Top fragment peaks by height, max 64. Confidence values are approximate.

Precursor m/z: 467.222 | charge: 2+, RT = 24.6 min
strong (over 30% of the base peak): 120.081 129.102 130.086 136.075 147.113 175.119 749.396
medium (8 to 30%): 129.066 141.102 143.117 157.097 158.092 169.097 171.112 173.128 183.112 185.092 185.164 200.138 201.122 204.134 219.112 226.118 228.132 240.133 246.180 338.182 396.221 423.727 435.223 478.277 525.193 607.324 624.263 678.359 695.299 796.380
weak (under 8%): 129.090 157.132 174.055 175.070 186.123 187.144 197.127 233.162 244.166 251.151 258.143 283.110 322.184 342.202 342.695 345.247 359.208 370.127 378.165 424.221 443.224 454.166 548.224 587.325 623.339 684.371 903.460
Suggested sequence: M(ox)YDYVVK
Match confidence: high
PTMs: oxidation on M1 | Theoretical neutral mass: 932.4314 Da | Matched intensity: 36% | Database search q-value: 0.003 | Neutral mass: 932.429 Da | Order taken from the database: M1-Y2, D3-Y4
Ions assigned: [(129.102, "y1-H2O"), (147.113, "y1"), (130.086, "y1-NH3"), (136.075, "imm Y"), (246.180, "y2"), (435.223, "precursor-CH4SO(2+)"), (624.263, "b5-CH4SO"), (623.339, "y5"), (283.110, "a2"), (378.165, "int(DYV)"), (345.247, "y3")]
Further peaks fit a co-eluting peptide: SPAAEGVFR, charge 2, m/z 467.24; its peaks: y1 175.119, b2 185.092, y4 478.277, y5 607.324, y6 678.359, y7 749.396

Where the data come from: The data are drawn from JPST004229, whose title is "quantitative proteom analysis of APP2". This one is from Arabidopsis thaliana. Digest: trypsin. Spectra were acquired by HCD fragmentation; the instrument was Orbitrap Exploris 480.